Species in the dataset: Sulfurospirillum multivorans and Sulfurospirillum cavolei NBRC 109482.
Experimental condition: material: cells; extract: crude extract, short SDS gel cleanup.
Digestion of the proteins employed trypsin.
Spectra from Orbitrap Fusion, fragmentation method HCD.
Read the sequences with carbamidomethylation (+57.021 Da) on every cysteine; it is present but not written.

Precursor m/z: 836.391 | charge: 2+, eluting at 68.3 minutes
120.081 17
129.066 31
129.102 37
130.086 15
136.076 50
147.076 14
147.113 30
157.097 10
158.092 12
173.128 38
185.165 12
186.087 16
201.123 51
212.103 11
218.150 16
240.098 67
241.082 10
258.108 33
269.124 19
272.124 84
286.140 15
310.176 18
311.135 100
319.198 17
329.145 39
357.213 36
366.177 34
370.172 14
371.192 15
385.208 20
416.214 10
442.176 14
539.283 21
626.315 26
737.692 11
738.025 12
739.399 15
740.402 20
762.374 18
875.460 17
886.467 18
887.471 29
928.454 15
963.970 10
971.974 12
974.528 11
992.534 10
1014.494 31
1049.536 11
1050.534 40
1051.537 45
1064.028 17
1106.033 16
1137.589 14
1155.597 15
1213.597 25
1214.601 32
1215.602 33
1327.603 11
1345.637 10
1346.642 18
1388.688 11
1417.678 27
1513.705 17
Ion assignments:
* 147.11 = y1
* 218.15 = y2
* 319.20 = y3
* 539.28 = y5
* 626.32 = y6
* 739.40 = y7
* 886.47 = y8
* 1049.54 = y9
* 258.11 = b2
* 329.15 = b3
* 129.10 = y1-H2O
* 130.09 = y1-NH3
* 201.12 = y2-NH3
* 240.10 = b2-H2O
* 241.08 = b2-NH3
* 311.14 = b3-H2O
* 442.18 = b4-H2O
* 120.08 = imm(F)
* 136.08 = imm(Y)
Putative peptide: EQAMYYFLSGYTAK (near certain, 99%)
Modified residues: none | Molecular formula: C78H110N16O23S | Monoisotopic mass: 1670.7650 Da | Explained intensity: 39% | Bonds covered: 10 of 13 | Neutral mass: 1670.767 Da | Residues whose order the peaks leave open: E1-Q2, M4-Y5, G10-Y11